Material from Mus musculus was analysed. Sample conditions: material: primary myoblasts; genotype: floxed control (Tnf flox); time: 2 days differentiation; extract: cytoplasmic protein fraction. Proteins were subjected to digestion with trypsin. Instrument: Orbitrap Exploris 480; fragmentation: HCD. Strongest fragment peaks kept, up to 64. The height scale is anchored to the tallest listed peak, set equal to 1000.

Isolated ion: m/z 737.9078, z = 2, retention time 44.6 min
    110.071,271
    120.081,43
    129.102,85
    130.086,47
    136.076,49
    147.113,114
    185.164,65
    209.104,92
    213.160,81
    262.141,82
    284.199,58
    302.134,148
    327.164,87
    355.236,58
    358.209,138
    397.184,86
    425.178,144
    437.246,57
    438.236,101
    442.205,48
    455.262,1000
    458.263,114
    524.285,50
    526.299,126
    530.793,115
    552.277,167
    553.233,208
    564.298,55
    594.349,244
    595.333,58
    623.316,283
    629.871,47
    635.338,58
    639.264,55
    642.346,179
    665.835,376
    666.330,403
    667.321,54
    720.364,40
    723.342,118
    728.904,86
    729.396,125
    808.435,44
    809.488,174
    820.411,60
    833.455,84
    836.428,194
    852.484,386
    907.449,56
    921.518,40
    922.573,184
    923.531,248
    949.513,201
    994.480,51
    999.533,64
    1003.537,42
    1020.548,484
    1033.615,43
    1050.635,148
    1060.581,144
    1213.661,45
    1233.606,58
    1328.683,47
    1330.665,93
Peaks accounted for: 147.113: y(1) +K | 358.209: y(3) +PN | 455.262: y(4) +P | 526.299: y(5) +A | 809.488: y(8) +GLL | 922.573: y(9) +L | 1050.635: y(10) +Q | 594.349: y(11)++ +H | 629.871: y(12)++ +A | 425.178: b(4) | 553.233: b(5) +Q | 723.342: b(7) +LG | 836.428: b(8) +L | 949.513: b(9) +L | 1020.548: b(10) +A | 129.102: y(1)-H2O | 130.086: y(1)-NH3 | 438.236: y(4)-NH3 | 1033.615: y(10)-NH3 | 397.184: a(4) | 808.435: a(8) | 921.518: a(9) | 728.904: precursor-H2O++ | 729.396: precursor-NH3++ | 209.104: AH internal | 284.199: LGL internal | 355.236: GLLA internal | 110.071: imm H
Candidates: {"DTAHQLGLLAPPNK": "99%"}
Bonds covered: 11 of 13
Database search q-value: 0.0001
Species: Mus musculus
Precursor neutral mass: 1473.801 Da
Stretches of unproven order: D1-T2, P12-N13